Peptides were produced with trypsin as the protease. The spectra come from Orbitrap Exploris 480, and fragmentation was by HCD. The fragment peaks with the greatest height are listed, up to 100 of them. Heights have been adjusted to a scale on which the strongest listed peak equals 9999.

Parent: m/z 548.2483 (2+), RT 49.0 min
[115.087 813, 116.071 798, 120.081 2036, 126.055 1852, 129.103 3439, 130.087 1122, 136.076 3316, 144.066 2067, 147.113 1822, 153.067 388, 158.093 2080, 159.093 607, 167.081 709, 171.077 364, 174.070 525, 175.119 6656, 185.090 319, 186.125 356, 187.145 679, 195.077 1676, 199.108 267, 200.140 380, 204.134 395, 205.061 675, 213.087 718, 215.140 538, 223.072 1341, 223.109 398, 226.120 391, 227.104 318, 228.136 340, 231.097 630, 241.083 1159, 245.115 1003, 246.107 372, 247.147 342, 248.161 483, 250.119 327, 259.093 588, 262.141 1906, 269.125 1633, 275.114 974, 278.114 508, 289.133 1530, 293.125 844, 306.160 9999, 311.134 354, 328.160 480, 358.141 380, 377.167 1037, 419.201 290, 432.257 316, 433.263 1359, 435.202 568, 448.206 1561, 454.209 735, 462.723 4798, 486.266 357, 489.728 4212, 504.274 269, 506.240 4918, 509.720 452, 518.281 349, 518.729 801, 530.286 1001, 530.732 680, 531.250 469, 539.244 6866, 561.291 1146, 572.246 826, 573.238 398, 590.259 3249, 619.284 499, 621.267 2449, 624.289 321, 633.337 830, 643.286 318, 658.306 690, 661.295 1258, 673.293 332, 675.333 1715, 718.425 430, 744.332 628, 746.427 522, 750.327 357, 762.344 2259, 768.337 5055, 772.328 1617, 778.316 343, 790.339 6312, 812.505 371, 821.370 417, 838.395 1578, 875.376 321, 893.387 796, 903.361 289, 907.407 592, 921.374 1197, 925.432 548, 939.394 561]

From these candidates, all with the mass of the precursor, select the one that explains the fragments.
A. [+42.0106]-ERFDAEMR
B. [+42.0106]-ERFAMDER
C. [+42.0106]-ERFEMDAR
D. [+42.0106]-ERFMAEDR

A, which is [+42.0106]-ERFDAEMR. Totals of matched b and y ions: 13 for A, 7 for B, 7 for C and 7 for D.

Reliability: 85%
Marked peaks: 120.081 [imm. F]; 144.066 [a1]; 158.093 [y1-NH3]; 175.119 [y1]; 289.133 [y2-NH3]; 306.160 [y2]; 311.134 [y5 2+]; 328.160 [b2]; 435.202 [y3]; 454.209 [y7-NH3 2+]; 462.723 [y7 2+]; 506.240 [y4]; 539.244 [parent-H2O 2+]; 572.246 [b4-H2O]; 590.259 [b4]; 621.267 [y5]; 643.286 [b5-H2O]; 661.295 [b5]; 750.327 [y6-H2O]; 762.344 [a6]; 768.337 [y6]; 772.328 [b6-H2O]; 790.339 [b6]; 893.387 [a7]; 903.361 [b7-H2O]; 907.407 [y7-NH3]; 921.374 [b7]